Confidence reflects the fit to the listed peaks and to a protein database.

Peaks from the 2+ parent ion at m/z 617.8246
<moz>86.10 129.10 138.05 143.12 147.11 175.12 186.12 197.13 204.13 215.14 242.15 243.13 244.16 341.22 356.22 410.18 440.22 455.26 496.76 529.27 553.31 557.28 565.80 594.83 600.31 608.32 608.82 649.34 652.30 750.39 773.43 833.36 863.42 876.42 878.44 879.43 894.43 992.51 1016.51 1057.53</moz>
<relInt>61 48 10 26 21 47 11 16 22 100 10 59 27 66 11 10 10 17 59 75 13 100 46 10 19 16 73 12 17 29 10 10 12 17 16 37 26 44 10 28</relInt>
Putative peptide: EILETH(+57.02)NPPK
Confidence: probable, 90%
Not ruled out: none in contention
Elemental formula: C54H87N15O18; Intensity explained: 59%; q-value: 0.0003; Precursor neutral mass: 1233.635 Da; Order not fixed by the main ion series: none
Interpreted peaks: 147.11 y1, 244.16 y2, 341.22 y3, 455.26 y4, 649.34 y5, 750.39 y6, 879.43 y7, 440.22 y7++, 992.51 y8, 496.76 y8++, 553.31 y9++, 243.13 b2, 356.22 b3, 894.43 b7, 129.10 y1-H2O, 876.42 b7-H2O, 215.14 a2, 608.82 prec-H2O++, 410.18 TH(+57.02)N internal, 86.10 immonium L/I

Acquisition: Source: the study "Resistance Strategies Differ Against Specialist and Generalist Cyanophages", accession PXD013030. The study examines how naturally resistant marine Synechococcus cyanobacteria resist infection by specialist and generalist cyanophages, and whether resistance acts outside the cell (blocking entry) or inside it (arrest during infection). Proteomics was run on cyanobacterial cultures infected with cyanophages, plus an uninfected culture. Recorded for this sample: organism: Synechococcus; treatment: uninfected. Proteolytic enzyme: trypsin. Acquired on Q Exactive with HCD.